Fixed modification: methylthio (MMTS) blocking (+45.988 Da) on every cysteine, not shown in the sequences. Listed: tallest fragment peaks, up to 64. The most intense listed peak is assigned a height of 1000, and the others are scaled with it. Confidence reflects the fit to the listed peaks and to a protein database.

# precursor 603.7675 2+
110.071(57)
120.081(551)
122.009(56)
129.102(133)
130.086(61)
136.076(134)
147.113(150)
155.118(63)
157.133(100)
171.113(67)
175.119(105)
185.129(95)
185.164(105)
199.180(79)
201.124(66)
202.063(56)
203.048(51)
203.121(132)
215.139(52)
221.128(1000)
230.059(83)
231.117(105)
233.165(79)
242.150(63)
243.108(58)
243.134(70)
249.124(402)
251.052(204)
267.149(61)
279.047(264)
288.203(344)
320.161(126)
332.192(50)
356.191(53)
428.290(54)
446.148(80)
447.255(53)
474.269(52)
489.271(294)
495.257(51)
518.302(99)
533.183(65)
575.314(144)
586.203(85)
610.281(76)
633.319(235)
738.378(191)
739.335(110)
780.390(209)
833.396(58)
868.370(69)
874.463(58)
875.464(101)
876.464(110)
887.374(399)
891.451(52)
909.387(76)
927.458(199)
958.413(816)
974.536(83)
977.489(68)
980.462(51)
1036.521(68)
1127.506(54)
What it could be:
- TFACYTADIR: 0.99
Theoretical neutral mass: 1205.5209 Da
Precursor error: -0.4 ppm
Explained intensity: 47%
From protein: RNA helicase (Rig1, A0A8I6GKW7)
Protein positions: 816-825
Protein's organism: Rattus norvegicus
Residues whose order the peaks leave open: T1-F2, A7-D8
Peak labels:
  120.081 imm F
  136.076 imm Y
  175.119 y1
  221.128 a2
  249.124 b2
  288.203 y2
  320.161 b3
  474.269 y4
  575.314 y5
  738.378 y6
  887.374 y7
  958.413 y8

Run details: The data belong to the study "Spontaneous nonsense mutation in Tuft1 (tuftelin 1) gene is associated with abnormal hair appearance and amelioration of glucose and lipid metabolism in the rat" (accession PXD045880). The origin of the sample is Rattus norvegicus. Sample details: strain: BXH6 recombinant inbred; material: liver; genotype: wild type. Proteins were cut into peptides with trypsin. Recorded with HCD fragmentation (instrument: Orbitrap Exploris 480).